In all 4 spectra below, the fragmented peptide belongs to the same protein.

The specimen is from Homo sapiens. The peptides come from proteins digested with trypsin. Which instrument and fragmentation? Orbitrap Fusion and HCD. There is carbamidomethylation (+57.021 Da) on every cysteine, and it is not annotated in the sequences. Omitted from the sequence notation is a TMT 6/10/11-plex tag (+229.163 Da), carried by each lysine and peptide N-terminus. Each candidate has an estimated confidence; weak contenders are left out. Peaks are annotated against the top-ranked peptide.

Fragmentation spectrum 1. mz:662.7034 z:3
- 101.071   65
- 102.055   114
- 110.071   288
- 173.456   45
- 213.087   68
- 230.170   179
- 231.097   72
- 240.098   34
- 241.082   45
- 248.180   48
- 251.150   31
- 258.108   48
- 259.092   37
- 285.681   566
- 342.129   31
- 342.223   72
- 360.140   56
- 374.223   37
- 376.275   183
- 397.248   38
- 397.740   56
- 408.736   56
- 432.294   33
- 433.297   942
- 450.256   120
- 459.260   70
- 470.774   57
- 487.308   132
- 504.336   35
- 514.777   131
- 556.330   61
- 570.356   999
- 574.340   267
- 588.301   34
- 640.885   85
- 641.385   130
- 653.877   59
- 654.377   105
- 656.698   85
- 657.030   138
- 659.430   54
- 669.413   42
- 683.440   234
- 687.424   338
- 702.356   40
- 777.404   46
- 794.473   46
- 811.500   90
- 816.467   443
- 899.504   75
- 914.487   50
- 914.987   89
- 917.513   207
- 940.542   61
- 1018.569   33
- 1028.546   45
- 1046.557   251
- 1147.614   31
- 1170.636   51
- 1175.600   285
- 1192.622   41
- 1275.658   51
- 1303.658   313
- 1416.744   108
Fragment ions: 376.275 y1, 433.297 y2, 570.356 y3, 285.681 y3^2, 683.440 y4, 342.223 y4^2, 811.500 y5, 940.542 y6, 470.774 y6^2, 1170.636 y8, 374.223 b2, 487.308 b3, 574.340 b4, 687.424 b5, 816.467 b6, 917.513 b7, 1046.557 b8, 1175.600 b9, 1303.658 b10, 1416.744 b11, 777.404 b12^2, 794.473 y5-17, 397.740 y5-17^2, 556.330 b4-18, 669.413 b5-18, 899.504 b7-18, 1028.546 b8-18, 659.430 a5, 1275.658 a10, 656.698 p-18^3, 657.030 p-17^3, 213.087 internal Q[+0.9840]T-18, 231.097 internal Q[+0.9840]T, 240.098 internal EQ-18, 241.082 internal EE-18, 251.150 internal IH, 258.108 internal EQ, 259.092 internal EE, 342.129 internal Q[+0.9840]TE-18, 360.140 internal Q[+0.9840]TE, 101.071 imm. Q, 102.055 imm. E, 110.071 imm. H, 230.170 intact tag
Top candidate: GSISIQ[+0.9840]TEEQIHGK
ID confidence: secure

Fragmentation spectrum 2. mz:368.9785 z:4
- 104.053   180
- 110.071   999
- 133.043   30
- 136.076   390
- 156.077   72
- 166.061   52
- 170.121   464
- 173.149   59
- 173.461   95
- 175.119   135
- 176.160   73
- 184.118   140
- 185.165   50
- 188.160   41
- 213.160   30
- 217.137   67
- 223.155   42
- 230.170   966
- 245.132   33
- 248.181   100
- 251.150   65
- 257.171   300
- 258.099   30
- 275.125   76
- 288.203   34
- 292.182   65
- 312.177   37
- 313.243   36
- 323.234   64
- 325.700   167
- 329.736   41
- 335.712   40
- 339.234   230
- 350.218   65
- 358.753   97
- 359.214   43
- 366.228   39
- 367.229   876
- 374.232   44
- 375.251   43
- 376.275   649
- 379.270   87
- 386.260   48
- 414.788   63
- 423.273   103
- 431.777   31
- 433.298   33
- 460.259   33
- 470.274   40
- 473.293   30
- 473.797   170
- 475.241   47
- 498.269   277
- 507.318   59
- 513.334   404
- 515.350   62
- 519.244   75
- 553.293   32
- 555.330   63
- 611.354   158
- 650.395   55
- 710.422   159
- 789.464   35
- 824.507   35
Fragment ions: 376.275 y1, 513.334 y2, 257.171 y2^2, 650.395 y3, 325.700 y3^2, 431.777 y5^2, 367.229 b1, 184.118 b1^2, 498.269 b2, 611.354 b3, 710.422 b4, 339.234 a1, 470.274 a2, 185.165 internal IV-28, 213.160 internal IV, 217.137 internal MI-28, 223.155 internal IH-28, 245.132 internal MI, 251.150 internal IH, 275.125 internal HH, 350.218 internal VIH, 104.053 imm. M, 110.071 imm. H, 230.170 intact tag
Top candidate: HMIVIHHK
ID confidence: secure

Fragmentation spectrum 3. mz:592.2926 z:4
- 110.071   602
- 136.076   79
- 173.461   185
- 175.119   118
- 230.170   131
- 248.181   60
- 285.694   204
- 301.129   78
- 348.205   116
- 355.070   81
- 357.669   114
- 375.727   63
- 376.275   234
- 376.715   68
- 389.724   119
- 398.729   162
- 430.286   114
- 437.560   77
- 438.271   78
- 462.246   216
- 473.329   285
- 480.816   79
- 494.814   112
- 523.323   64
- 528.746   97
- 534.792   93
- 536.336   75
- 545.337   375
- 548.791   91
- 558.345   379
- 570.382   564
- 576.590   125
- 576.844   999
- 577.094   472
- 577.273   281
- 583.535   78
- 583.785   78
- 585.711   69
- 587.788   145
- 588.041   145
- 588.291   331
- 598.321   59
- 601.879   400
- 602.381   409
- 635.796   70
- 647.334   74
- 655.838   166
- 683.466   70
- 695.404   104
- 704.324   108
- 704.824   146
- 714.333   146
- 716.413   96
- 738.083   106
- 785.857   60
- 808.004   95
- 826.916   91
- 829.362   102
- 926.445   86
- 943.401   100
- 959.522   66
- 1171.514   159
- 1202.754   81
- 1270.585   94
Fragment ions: 175.119 y1, 462.246 y3, 577.273 y4, 714.333 y5, 357.669 y5^2, 829.362 y6, 943.401 y7, 528.746 y8^2, 1171.514 y9, 1270.585 y10, 635.796 y10^2, 704.324 y11^2, 785.857 y12^2, 430.286 b2, 558.345 b3, 695.404 b4, 348.205 b4^2, 398.729 b5^2, 959.522 b6, 548.791 b7^2, 598.321 b8^2, 655.838 b9^2, 437.560 b9^3, 826.916 b12^2, 389.724 b5-18^2, 587.788 p-18^4, 588.041 p-17^4, 110.071 imm. H, 136.076 imm. Y, 230.170 intact tag, 588.291 p-17^4 iso1, 704.824 y11^2 iso1
Top candidate: SIQHTYHVDINDHDWTR
ID confidence: secure

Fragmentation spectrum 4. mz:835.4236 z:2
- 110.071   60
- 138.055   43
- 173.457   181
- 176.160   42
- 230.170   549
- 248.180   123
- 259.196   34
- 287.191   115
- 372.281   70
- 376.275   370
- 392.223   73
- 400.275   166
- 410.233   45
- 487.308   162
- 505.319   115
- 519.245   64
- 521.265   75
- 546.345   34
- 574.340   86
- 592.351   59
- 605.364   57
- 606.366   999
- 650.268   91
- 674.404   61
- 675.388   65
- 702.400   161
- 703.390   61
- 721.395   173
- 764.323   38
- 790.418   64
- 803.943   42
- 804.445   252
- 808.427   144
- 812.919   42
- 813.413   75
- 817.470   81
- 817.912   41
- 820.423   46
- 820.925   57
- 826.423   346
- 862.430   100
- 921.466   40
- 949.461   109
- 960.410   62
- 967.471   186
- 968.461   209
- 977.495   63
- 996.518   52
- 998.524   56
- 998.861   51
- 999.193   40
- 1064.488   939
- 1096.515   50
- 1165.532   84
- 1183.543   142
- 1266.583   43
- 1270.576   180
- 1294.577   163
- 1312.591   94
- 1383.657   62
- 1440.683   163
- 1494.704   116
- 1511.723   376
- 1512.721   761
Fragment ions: 376.275 y1, 505.319 y2, 606.366 y3, 721.395 y4, 808.427 y5, 968.461 y6, 1096.515 y7, 1183.543 y8, 1270.576 y9, 1383.657 y10, 287.191 b1, 400.275 b2, 487.308 b3, 574.340 b4, 702.400 b5, 862.430 b6, 949.461 b7, 1064.488 b8, 1165.532 b9, 1294.577 b10, 790.418 y5-18, 259.196 a1, 372.281 a2, 546.345 a4, 674.404 a5, 921.466 a7, 1266.583 a10, 826.423 p-18^2, 230.170 intact tag
Top candidate: GLSSQCSN[+0.9840]TEK
ID confidence: secure

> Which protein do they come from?
Semenogelin-2 (SEMG2, Q02383).

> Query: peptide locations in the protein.
SIQHTYHVDINDHDWTR (64-80), HMIVIHHK (124-131), GLSSQCSNTEK (154-164), GSISIQTEEQIHGK (372-385).

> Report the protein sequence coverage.
Residues covered: 50; residues in the protein: 582; coverage: 9%.